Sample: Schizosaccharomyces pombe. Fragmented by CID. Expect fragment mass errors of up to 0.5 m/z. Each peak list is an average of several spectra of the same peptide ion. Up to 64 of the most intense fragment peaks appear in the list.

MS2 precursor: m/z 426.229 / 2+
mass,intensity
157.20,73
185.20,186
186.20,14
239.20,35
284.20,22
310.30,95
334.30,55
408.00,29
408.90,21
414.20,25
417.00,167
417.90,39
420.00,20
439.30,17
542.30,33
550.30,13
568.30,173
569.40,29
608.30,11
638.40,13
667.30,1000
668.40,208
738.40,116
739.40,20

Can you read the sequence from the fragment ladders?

The precursor appears at m/z 426.229 with charge 2+; its neutral mass is 850.443 Da.

Reading the y ions from the C-terminus, with water plus a proton (19.018) as the start:
y2 310.30: +291.28 = a mass that would fit K/Q + Y
y3 439.30: +129.00 = E
y4 568.30: +129.00 = E
y5 667.30: +99.00 = V
y6 738.40: +71.10 = A
MH+ - last y ion: 113.05 = L/I

b series, read from the N-terminus, starting from a proton (1.007):
b2 185.20: +184.19 = a mass that would fit A + L/I, or P + S
b3 284.20: +99.00 = V
b5 542.30: +258.10 = perhaps E + E
The last b ion falls 291.14 short of MH+ minus water, which corresponds to a mass that would fit K/Q + Y

Reading, N- to C-terminus: LAVEE<291.28> (unresolved stretches are given as masses). I and L are not distinguished.

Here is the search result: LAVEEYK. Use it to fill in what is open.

- YK: calculated 291.158, observed 291.28
Whole peptide: calculated 850.444 Da, measured 850.443.

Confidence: 0.99
Interpreted peaks:
m/z 310.30: y2
m/z 439.30: y3
m/z 568.30: y4
m/z 667.30: y5
m/z 334.30: y5 2+
m/z 738.40: y6
m/z 185.20: b2
m/z 284.20: b3
m/z 542.30: b5
m/z 550.30: y4-H2O
m/z 157.20: a2
m/z 417.00: precursor-H2O 2+
m/z 569.40: y4 isotope
m/z 668.40: y5 isotope
m/z 739.40: y6 isotope